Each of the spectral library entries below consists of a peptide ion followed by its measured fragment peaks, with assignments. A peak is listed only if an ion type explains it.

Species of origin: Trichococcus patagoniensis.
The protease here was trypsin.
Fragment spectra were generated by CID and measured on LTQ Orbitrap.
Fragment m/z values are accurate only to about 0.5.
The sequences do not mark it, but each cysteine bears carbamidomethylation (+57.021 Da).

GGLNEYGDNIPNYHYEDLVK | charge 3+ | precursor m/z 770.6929
{639.32, 45} = y10²⁺, {695.47, 17} = b13-H2O²⁺ or y17³⁺
{753.24, 32} = y12²⁺, {839.05, 86} = y14²⁺
{920.34, 100} = b9 or y15²⁺, {984.71, 19} = y16²⁺
{1041.76, 36} = y17²⁺
Reliability: probable

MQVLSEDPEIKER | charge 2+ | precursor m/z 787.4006
{259.90, 13} = b2, {341.20, 5} = b3-H2O
{358.87, 30} = b3, {432.25, 10} = y3
{444.17, 6} = a4, {545.35, 13} = y4
{546.33, 6} = y4 isotope, {559.01, 5} = b5
{608.26, 14} = y10²⁺, {657.65, 18} = y11²⁺
{771.36, 100} = y6, {772.50, 26} = y6 isotope
{778.32, 17} = parent-H2O²⁺, {868.40, 6} = y7-H2O
{886.31, 23} = y7, {887.37, 5} = y7 isotope
{1015.26, 23} = y8, {1016.25, 9} = y8 isotope
{1029.23, 16} = b9, {1102.47, 88} = y9
{1103.50, 20} = y9 isotope, {1124.26, 6} = b10-H2O
{1142.19, 9} = b10, {1143.27, 5} = b10 isotope
{1197.49, 6} = y10-H2O, {1215.29, 42} = y10
{1216.38, 19} = y10 isotope, {1314.63, 35} = y11
{1315.58, 7} = y11 isotope
Reliability: confident

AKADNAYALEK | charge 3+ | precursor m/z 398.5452
{286.13, 20} = b6²⁺, {367.51, 15} = b7²⁺
{386.25, 94} = b4, {388.81, 100} = y3
{460.05, 24} = y4, {571.20, 11} = b6
{623.10, 31} = y5
Reliability: probable

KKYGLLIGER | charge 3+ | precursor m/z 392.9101
{175.20, 10} = y1, {237.82, 8} = y4²⁺
{295.46, 8} = b5²⁺, {304.24, 3} = y2
{343.41, 19} = b6-H2O²⁺, {352.09, 39} = b6²⁺
{361.25, 100} = y3, {362.26, 15} = y3 isotope
{408.65, 31} = b7²⁺, {474.27, 71} = y4
{475.40, 4} = y4 isotope, {524.93, 6} = y9²⁺
{587.37, 6} = y5, {590.44, 17} = b5
Reliability: confident

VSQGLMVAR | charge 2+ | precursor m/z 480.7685
{175.18, 9} = y1, {187.14, 3} = b2
{229.12, 3} = y2-NH3, {246.27, 24} = y2
{297.10, 6} = b3-H2O, {315.11, 4} = b3
{345.27, 22} = y3, {372.06, 7} = b4
{387.63, 100} = y7²⁺, {431.19, 22} = y8²⁺
{459.34, 9} = y4-NH3, {468.38, 5} = b5-NH3
{471.79, 57} = parent-H2O²⁺, {476.37, 16} = y4
{589.37, 12} = y5, {616.17, 15} = b6
{646.38, 62} = y6, {715.25, 15} = b7
{774.39, 33} = y7, {843.37, 3} = y8-H2O
{861.38, 8} = y8
Reliability: confident